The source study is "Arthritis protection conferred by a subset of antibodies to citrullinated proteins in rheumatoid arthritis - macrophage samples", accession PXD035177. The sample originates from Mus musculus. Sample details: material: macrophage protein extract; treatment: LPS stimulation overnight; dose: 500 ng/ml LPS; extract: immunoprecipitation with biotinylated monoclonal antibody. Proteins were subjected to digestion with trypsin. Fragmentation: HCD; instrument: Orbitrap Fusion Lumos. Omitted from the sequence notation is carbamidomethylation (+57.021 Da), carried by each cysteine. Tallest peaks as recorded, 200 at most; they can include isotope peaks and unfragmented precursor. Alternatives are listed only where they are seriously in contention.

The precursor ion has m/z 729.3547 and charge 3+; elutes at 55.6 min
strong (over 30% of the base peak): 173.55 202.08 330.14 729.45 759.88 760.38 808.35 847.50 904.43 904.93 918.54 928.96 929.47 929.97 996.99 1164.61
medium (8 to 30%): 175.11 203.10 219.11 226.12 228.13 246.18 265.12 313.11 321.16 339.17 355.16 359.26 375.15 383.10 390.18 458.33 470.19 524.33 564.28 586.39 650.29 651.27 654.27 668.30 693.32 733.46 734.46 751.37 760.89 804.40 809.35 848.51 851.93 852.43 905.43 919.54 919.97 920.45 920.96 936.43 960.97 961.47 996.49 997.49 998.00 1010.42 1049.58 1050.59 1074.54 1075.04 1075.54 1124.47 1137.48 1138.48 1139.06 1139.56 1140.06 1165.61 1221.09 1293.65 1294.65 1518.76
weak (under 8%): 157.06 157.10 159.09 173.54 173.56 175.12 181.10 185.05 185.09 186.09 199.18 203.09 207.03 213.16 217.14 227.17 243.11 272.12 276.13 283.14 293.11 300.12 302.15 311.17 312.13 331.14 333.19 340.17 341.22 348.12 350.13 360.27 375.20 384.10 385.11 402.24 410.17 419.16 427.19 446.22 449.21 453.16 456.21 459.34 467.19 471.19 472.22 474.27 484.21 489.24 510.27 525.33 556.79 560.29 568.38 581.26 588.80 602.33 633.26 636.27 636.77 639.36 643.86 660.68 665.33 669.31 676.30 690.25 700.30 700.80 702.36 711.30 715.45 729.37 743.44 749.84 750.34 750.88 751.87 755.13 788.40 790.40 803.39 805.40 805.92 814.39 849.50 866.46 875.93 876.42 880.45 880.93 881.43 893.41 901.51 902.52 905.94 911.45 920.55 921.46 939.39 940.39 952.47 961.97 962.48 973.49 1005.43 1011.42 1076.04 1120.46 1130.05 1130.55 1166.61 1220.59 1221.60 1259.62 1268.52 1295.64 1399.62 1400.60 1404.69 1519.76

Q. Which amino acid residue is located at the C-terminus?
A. Lysine, i.e. K.

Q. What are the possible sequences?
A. SNQPGPSPQEDMANFQVLVK
Confidence: 99%
Close rivals: nothing close

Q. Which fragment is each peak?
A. 928.96 y17²⁺, 929.47 y17²⁺ iso1, 847.50 y7, 918.54 y8, 330.14 b3, 929.97 y17²⁺ iso2, 202.08 b2, 760.38 y13²⁺ iso1, 759.88 y13²⁺, 1164.61 y10, 848.51 y7 iso1, 733.46 y6, 919.54 y8 iso1, 339.17 int. PGPS, 470.19 int. PQED, 668.30 b7, 1049.58 y9, 246.18 y2, 1293.65 y11, 359.26 y3, 458.33 y4, 1137.48 b11, 226.12 int. QP, 313.11 b3-NH3, 1294.65 y11 iso1, 355.16 int. PQE, 586.39 y5, 751.37 y13-NH3²⁺, 1165.61 y10 iso1, 564.28 int. PGPSPQ, 920.45 y17-NH3²⁺, 851.93 y15²⁺, 760.89 y13²⁺ iso2, 919.97 y17-H2O²⁺, 1050.59 y9 iso1, 920.96 y17-NH3²⁺ iso1, 228.13 int. QV, 390.18 int. NFQ, 734.46 y6 iso1, 1138.48 b11 iso1, 1518.76 y13, 654.27 int. PSPQED, 852.43 y15²⁺ iso1, 651.27 b7-NH3, 650.29 b7-H2O, 276.13 int. FQ, 157.10 int. PS-CO, 484.21 b5, 185.05 b2-NH3, 921.46 y17-NH3²⁺ iso2, 920.55 y8 iso2, 1519.76 y13 iso1, 243.11 int. NQ, 185.09 int. PS, 751.87 y13-NH3²⁺ iso1, 803.39 y14²⁺, 427.19 b4, 312.13 b3-H2O, 849.50 y7 iso2, 901.51 y8-NH3, 702.36 y12-H2O²⁺, 1166.61 y10 iso2, 410.17 b4-NH3, 302.15 a3, 375.20 int. FQV, 669.31 b7 iso1, 340.17 int. PGPS iso1, 471.19 int. PQED iso1, 893.41 b9, 331.14 b3 iso1, 203.09 int. MA, 1005.43 b10-NH3, 467.19 b5-NH3, 360.27 y3 iso1, 1404.69 y12-NH3, 283.14 int. QPG, 1268.52 b12, 341.22 int. QVL, 489.24 int. NFQV, 186.09 int. AN, 459.34 y4 iso1, 1120.46 b11-NH3, 213.16 int. VL, 581.26 b6, 750.88 y13-H2O²⁺

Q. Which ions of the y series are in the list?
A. y2, y3, y4, y5, y6, y7, y8, y9, y10, y11, y13, y14, y15 and y17.